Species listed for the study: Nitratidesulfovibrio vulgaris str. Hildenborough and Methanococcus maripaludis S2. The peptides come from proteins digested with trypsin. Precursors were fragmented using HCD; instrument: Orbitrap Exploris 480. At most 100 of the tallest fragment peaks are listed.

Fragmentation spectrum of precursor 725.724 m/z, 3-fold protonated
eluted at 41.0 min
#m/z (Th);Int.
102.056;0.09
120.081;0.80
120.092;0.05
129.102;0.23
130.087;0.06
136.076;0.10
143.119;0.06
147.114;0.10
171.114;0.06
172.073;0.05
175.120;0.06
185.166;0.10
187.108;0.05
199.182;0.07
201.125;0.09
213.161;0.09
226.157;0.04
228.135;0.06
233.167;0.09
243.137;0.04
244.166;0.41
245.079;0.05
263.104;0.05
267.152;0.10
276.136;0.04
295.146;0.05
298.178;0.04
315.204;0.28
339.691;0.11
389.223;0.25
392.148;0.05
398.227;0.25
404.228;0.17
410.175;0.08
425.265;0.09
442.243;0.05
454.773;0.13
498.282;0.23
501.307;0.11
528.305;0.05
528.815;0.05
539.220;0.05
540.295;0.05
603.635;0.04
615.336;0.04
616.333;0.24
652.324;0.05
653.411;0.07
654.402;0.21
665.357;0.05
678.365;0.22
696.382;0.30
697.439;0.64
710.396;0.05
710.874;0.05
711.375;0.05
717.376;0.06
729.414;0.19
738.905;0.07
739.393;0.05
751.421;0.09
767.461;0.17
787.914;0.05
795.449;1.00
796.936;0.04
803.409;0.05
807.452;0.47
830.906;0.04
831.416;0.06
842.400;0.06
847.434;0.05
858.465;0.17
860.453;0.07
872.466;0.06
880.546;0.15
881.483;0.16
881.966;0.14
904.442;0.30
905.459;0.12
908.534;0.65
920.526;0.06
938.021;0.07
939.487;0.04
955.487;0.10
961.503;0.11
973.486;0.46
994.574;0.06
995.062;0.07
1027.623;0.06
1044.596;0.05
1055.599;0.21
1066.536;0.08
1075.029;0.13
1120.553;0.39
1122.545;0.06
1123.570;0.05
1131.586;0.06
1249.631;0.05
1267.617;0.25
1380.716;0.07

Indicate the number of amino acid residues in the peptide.
20 residues.

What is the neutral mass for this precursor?
The value is 2174.150 Da, the product of (m/z − 1.00728) and 3.

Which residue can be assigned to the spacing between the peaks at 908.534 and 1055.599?
Gap of 147.065 observed, consistent with residue mass 147.068 for phenylalanine (F).

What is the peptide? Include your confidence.
ARQAAPTVIFFDEIDSVAPK
Probability: 0.99
Not ruled out: none

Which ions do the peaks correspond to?
795.449: b8
120.081: imm. F
908.534: b9
973.486: y9
244.166: y2
1120.553: y10
696.382: b7
315.204: y3
389.223: b8-H2O++
1267.617: y11
398.227: b8++
616.333: y6
498.282: b5
129.102: y1-H2O
678.365: b7-H2O
1055.599: b10
729.414: y7
858.465: y8
454.773: b9++
501.307: y5
339.691: b7-H2O++
147.114: y1
185.166: int VI-CO
955.487: y9-H2O
267.152: int FF-CO
201.125: int TV
213.161: int VI
102.056: imm. E
410.175: int FFD
1380.716: y12
130.087: y1-NH3
143.119: int VA-CO
171.114: int VA
263.104: int FD
187.108: int SV
295.146: int FF
528.305: b10++
392.148: int FDE
1249.631: y11-H2O
245.079: int DE
298.178: y3-NH3
243.137: int EI
226.157: y2-H2O